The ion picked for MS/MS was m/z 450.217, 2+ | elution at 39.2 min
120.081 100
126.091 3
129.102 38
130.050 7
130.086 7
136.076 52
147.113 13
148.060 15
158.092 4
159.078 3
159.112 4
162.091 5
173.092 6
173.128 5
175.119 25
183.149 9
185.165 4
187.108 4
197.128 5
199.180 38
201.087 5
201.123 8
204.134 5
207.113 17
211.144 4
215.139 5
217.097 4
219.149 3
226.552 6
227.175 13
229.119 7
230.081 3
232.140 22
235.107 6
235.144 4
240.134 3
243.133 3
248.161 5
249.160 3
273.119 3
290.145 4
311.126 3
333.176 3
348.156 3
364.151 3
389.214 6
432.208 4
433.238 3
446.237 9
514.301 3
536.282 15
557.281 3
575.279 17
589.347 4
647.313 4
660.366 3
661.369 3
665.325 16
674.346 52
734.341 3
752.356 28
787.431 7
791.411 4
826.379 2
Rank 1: FSEFVDR - secure, 99%
PTMs: none
Formula: C41H58N10O13
Matched intensity: 35%
Bonds covered: 6 of 6
Protein: Methyl-accepting chemotaxis protein (Ferpe_0173, H9U9Y1)
Location: 491-497
Order taken from the database: none
Peak labels:
Imm-F	120.081
y6+	752.356
y1+	175.119
a2+	207.113
y5+	665.325
y4+	536.282
b2+	235.107
y3+	389.214
y2+	290.145
b2-H2O+	217.097
y5-H2O+	647.313
y1-NH3+	158.092
y2-NH3+	273.119
y6-H2O+	734.341
b3+	364.151

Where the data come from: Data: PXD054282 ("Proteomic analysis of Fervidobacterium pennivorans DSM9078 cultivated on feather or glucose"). Material from Fervidobacterium pennivorans DSM 9078 was analysed. Experimental condition: strain: DSM 9078; genome: CP003260. The digestion used trypsin. Acquisition instrument: Orbitrap Exploris 480.